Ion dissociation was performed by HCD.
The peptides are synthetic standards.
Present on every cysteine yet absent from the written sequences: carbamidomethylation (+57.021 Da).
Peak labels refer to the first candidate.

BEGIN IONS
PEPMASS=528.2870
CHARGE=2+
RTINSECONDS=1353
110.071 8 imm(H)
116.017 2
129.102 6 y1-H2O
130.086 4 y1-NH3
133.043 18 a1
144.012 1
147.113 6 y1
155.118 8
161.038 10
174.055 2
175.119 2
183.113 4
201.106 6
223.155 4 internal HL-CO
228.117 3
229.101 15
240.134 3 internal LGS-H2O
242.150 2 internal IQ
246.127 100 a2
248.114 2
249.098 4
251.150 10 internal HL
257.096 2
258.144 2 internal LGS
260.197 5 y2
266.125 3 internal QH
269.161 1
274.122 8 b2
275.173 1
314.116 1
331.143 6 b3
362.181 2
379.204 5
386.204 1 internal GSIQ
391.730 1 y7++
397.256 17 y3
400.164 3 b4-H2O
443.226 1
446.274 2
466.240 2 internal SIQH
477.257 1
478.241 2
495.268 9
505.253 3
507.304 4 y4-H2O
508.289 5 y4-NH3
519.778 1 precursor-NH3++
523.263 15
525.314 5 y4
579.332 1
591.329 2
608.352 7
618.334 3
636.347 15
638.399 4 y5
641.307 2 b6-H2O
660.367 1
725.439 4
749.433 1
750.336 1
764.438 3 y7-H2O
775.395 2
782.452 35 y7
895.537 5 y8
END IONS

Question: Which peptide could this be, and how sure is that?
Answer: CLGSIQHLK (almost certain, 99%)

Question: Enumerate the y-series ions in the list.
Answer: y1, y2, y3, y4, y5, y7 and y8.

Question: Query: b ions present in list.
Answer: b2 and b3.

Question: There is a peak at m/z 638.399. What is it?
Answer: The signal at m/z 638.399 corresponds to y5, namely the last 5 residues (IQHLK), charge 1+.